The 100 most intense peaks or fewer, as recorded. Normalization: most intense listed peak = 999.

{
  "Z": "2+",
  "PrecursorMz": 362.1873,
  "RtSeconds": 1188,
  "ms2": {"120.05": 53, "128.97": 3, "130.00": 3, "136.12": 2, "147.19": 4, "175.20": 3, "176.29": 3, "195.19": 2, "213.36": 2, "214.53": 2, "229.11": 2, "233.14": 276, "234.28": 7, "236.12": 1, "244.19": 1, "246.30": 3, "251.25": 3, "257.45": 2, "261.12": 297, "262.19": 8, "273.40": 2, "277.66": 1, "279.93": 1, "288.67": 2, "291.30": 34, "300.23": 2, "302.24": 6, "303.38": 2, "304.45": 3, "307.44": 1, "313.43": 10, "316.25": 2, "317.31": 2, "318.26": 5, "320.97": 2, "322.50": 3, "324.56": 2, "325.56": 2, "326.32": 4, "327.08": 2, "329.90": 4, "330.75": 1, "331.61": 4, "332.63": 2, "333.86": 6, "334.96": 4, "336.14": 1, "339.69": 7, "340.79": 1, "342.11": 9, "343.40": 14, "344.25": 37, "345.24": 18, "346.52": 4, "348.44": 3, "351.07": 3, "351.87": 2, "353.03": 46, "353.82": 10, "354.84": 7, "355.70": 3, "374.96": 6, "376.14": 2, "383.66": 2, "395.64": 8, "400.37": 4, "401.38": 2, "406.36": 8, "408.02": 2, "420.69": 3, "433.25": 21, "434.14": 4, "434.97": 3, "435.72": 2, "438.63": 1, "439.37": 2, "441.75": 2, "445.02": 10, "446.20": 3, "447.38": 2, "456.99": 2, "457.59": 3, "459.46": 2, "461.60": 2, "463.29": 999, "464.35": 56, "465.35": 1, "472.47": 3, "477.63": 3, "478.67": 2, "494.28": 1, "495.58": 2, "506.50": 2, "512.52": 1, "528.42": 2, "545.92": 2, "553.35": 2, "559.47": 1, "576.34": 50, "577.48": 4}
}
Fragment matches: 291.30 is y3, 463.29 is y5, 576.34 is y6, 261.12 is b2, 433.25 is b4, 233.14 is a2, 434.14 is b4 isotope, 464.35 is y5 isotope, 577.48 is y6 isotope
Leading candidate: FLGDGSK
ID confidence: firm, 98%
Also possible: none close
Formula: C32H50N8O11
Calculated mass: 722.3599 Da
Share of listed intensity explained: 80%
Bonds covered: 3 of 6

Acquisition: The sample derives from Magallana gigas. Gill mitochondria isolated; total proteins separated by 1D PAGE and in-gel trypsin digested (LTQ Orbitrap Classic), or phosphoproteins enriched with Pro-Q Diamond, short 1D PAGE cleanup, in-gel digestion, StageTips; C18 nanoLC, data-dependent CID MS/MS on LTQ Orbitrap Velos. Experimental condition: material: gill mitochondria. Digestion of the proteins employed trypsin. For these spectra the fragmentation method was CID. Fragment m/z values are accurate only to about 0.5.